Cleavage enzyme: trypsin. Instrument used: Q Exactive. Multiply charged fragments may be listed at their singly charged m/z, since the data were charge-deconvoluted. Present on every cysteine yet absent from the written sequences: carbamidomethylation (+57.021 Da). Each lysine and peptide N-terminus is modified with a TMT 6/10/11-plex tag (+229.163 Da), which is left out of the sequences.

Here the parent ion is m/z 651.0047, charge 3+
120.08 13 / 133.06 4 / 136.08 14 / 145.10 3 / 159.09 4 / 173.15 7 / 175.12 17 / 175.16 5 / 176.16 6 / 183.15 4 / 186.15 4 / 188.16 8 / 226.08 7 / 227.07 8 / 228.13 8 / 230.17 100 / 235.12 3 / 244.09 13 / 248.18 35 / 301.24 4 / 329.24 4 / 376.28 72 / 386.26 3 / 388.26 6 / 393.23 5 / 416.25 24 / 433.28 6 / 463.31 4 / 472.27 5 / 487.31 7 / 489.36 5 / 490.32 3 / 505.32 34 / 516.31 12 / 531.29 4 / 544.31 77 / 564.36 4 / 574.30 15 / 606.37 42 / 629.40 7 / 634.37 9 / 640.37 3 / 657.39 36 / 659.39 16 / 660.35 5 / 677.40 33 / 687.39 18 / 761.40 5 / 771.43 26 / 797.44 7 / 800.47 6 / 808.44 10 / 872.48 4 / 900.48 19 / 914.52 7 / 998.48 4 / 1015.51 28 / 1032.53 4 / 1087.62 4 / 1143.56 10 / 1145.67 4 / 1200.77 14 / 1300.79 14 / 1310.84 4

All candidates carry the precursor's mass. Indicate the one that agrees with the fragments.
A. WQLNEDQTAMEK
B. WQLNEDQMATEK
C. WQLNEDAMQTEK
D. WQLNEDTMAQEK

B.

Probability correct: 0.99
Labelled peaks: 159.09 [immonium W], 226.08 [internal-NE-H2O], 228.13 [internal-LN], 230.17 [intact tag], 244.09 [internal-NE], 376.28 [y1], 388.26 [a1], 416.25 [b1], 487.31 [y2-H2O], 505.32 [y2], 516.31 [a2], 544.31 [b2], 606.37 [y3], 629.40 [a3], 640.37 [b3-NH3], 657.39 [b3], 659.39 [y4-H2O], 677.40 [y4], 771.43 [b4], 808.44 [y5], 872.48 [a5], 900.48 [b5], 998.48 [b6-NH3], 1015.51 [b6], 1143.56 [b7]